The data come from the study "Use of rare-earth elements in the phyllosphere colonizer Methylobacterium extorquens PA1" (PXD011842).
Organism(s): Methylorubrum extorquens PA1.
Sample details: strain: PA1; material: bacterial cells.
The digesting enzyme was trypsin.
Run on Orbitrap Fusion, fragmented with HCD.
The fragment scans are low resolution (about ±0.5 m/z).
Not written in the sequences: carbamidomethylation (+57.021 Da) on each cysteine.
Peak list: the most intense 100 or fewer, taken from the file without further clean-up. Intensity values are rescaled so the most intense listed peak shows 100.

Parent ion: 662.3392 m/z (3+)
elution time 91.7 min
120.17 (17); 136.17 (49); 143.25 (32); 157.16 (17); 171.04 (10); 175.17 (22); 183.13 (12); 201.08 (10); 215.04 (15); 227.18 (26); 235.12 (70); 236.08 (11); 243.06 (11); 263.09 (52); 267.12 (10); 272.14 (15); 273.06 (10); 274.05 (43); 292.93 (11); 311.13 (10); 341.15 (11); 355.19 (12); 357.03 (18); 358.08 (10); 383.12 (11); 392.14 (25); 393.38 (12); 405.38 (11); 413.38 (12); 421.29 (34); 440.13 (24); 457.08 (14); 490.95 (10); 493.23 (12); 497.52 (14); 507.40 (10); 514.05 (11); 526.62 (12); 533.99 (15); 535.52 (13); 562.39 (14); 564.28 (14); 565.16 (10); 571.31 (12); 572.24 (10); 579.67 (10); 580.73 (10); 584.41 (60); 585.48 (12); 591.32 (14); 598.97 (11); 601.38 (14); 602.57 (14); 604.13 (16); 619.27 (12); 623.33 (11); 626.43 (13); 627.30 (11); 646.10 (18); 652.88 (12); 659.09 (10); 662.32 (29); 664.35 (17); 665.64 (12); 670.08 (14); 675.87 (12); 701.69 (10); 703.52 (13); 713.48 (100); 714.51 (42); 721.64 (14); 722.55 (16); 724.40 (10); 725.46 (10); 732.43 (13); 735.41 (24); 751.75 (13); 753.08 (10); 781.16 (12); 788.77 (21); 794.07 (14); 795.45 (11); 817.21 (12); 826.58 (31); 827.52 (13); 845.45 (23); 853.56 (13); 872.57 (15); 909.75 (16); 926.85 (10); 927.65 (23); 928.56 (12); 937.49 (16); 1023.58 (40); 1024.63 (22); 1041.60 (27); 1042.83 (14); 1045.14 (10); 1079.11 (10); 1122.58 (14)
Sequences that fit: {"VYELGGPEVNTLEYFVR": "high"}
Calculated monoisotopic mass: 1983.9942 Da
Error: +0.8 ppm
Intensity explained: 40%
Backbone bonds with an ion: 13 of 16
Neutral mass: 1983.996 Da
Fragment ions: {"120.17": "Imm-F", "136.17": "Imm-Y", "157.16": "y1-H2O", "175.17": "y1", "235.12": "a2", "263.09": "b2", "274.05": "y2", "392.14": "b3", "421.29": "y3", "562.39": "b5", "584.41": "y4", "585.48": "y4 13C", "601.38": "b6-H2O", "619.27": "b6", "701.69": "b13(2+)", "713.48": "y5", "714.51": "y5 13C", "826.58": "y6", "827.52": "y6 13C", "845.45": "b8", "927.65": "y7", "928.56": "y7 13C", "1041.60": "y8"}